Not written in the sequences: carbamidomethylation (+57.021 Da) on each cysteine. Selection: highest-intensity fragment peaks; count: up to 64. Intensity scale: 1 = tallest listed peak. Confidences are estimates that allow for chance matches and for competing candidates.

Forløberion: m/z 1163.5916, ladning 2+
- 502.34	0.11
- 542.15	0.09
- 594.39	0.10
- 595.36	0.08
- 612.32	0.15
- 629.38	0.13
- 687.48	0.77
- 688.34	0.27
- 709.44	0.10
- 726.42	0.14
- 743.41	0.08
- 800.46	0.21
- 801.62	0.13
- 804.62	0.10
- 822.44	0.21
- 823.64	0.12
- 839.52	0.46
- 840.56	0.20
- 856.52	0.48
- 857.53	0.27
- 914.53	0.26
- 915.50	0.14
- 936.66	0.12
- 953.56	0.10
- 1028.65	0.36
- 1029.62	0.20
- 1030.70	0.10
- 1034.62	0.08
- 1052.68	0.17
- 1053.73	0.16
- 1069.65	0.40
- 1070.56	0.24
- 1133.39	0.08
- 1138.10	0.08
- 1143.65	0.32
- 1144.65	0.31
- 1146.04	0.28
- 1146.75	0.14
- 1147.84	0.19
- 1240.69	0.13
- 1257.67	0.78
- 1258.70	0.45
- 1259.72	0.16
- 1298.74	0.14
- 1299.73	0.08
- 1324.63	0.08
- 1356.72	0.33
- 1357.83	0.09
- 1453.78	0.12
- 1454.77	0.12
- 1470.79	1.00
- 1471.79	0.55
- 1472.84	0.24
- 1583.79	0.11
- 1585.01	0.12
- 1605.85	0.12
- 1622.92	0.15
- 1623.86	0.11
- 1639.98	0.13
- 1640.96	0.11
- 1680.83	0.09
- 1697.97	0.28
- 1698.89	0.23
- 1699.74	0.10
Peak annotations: 502.34 [y4] | 687.48 [y6 +GQ] | 800.46 [y7 +I] | 914.53 [y8 +N] | 1028.65 [y9 +N] | 1143.65 [y10 +N[Deamidated]] | 1257.67 [y11 +N] | 1356.72 [y12 +V] | 1470.79 [y13 +N] | 1583.79 [y14 +I] | 1697.97 [y15 +N] | 629.38 [b6] | 743.41 [b7 +N] | 856.52 [b8 +I] | 1069.65 [b10 +NV] | 1298.74 [b12 +NN[Deamidated]] | 1639.98 [b15 +NNI] | 1240.69 [y11-NH3] | 1453.78 [y13-NH3] | 612.32 [b6-NH3] | 726.42 [b7-NH3] | 839.52 [b8-NH3] | 953.56 [b9-NH3] | 1052.68 [b10-NH3] | 1622.92 [b15-NH3] | 688.34 [y6 isotope] | 801.62 [y7 isotope] | 840.56 [b8-NH3 isotope] | 857.53 [b8 isotope] | 915.50 [y8 isotope] | 1029.62 [y9 isotope] | 1070.56 [b10 isotope] | 1258.70 [y11 isotope] | 1299.73 [b12 isotope] | 1357.83 [y12 isotope] | 1454.77 [y13-NH3 isotope] | 1471.79 [y13 isotope] | 1623.86 [b15-NH3 isotope] | 1640.96 [b15 isotope] | 1698.89 [y15 isotope]
Sequences that fit:
  SLNSNININVNN[Deamidated]NNIGQQQVK (prob. 75%)
  SLNSNININVNNN[Deamidated]NIGQQQVK (prob. 10%)
  SLNSNININVNNNN[Deamidated]IGQQQVK (prob. 5%)
Protein match: SWI/SNF chromatin-remodeling complex subunit SWI1 (SWI1, P09547) | Protein positions: 573-593

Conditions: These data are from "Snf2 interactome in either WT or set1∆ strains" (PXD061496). Species sampled: Saccharomyces cerevisiae. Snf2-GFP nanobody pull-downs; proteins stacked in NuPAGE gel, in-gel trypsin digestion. Conditions of this sample: material: Snf2-GFP affinity purification; extract: GFP nanobody pull-down, in-gel trypsin digest. Peptides were generated by digestion with trypsin. These spectra were measured on Orbitrap Fusion. Fragment masses are of low resolution, good to about 0.5 m/z.